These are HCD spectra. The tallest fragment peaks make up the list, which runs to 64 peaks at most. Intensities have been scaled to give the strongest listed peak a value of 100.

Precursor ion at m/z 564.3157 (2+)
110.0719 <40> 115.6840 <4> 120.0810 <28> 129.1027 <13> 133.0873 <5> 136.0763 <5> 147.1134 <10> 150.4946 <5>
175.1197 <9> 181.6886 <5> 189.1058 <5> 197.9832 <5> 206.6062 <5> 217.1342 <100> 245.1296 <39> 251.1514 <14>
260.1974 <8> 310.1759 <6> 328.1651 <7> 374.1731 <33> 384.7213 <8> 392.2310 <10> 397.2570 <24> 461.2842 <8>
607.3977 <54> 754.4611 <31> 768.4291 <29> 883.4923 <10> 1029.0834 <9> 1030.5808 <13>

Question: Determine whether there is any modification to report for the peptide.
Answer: No, nothing to report.

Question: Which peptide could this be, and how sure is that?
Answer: PFEFPLHLK 99%

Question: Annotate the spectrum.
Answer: a2 217.1342, y5 607.3977, immonium H 110.0719, b2 245.1296, b3 374.1731, y6 754.4611, immonium F 120.0810, y3 397.2570, internal-LH 251.1514, y8 1030.5808, y1-H2O 129.1027, y1 147.1134, y2 260.1974